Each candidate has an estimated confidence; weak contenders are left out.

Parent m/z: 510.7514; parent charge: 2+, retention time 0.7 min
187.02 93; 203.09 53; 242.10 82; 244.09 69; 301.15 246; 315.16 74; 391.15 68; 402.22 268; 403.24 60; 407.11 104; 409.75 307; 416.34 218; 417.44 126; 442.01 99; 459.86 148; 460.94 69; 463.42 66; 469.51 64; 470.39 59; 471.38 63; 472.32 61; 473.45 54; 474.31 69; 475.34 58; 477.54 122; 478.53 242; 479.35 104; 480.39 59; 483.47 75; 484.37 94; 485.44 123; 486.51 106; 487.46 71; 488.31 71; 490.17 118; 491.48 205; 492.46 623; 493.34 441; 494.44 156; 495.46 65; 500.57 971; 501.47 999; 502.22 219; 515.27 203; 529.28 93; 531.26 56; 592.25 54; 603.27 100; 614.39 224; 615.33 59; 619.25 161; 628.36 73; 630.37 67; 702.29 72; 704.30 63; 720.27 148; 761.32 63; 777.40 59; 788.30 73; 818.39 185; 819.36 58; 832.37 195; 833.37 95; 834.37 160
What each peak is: 187.02 (b2), 301.15 (y3), 402.22 (y4), 403.24 (y4 13C), 407.11 (b4), 501.47 (p-18^2+), 515.27 (y5), 614.39 (y6), 615.33 (y6 13C), 619.25 (b6), 702.29 (b7-18), 720.27 (b7), 834.37 (y8)
Putative IDs:
* GEGM[Dioxidation]VLTGPK (highly likely)
Mods: dioxidation on M4; Share of listed intensity explained: 29%; Precursor neutral mass: 1019.488 Da; Order taken from the database: G1-E2, G3-M4, G8-K10

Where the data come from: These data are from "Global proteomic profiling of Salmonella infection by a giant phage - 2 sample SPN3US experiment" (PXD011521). Proteolysis was carried out with trypsin. The peptides were measured on LTQ Orbitrap Velos. Low-resolution MS/MS; allow 0.5 m/z on fragment masses.